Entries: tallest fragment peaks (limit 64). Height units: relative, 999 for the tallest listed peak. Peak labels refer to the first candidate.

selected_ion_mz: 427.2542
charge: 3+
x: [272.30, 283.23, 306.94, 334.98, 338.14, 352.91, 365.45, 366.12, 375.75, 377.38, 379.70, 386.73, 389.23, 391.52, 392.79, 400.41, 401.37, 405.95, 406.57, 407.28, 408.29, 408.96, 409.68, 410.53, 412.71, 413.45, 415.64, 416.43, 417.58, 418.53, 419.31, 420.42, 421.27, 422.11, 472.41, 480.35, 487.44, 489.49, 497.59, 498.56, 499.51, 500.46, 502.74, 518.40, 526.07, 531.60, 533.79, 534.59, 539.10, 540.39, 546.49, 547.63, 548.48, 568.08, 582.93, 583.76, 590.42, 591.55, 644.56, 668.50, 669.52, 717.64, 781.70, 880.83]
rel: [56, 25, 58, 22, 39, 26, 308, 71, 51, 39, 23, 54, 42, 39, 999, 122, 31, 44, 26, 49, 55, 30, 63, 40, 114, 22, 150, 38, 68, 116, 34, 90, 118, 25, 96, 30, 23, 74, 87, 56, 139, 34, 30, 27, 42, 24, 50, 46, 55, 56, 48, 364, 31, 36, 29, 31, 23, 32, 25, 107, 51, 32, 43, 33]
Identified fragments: y9++ 547.63, y9+++ 365.45, y4 499.51, y3 400.41, b6 668.50, y2 272.30, b6 isotope 669.52, y4 isotope 500.46, y3 isotope 401.37
Rank 1: GEVRPEIVKPR - high, 99%
Formula: C56H98N18O16 | Calculated monoisotopic mass: 1278.7408 Da | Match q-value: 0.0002 | Measured neutral mass: 1278.741 Da | Residues the ladder does not order: G1-E2, V3-E6, P10-R11

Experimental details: This sample is of Selaginella moellendorffii origin. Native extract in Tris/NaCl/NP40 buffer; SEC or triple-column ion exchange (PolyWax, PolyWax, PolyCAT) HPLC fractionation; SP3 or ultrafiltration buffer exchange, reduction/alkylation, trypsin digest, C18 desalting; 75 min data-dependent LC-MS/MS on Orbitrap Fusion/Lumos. Sample details: run type: fraction series; material: green tissue; extract: native protein extract, size exclusion chromatography; fraction: SEC fraction 23. enzyme=trypsin. Source instrument: Orbitrap Fusion Lumos. Fragment m/z values are accurate only to about 0.5.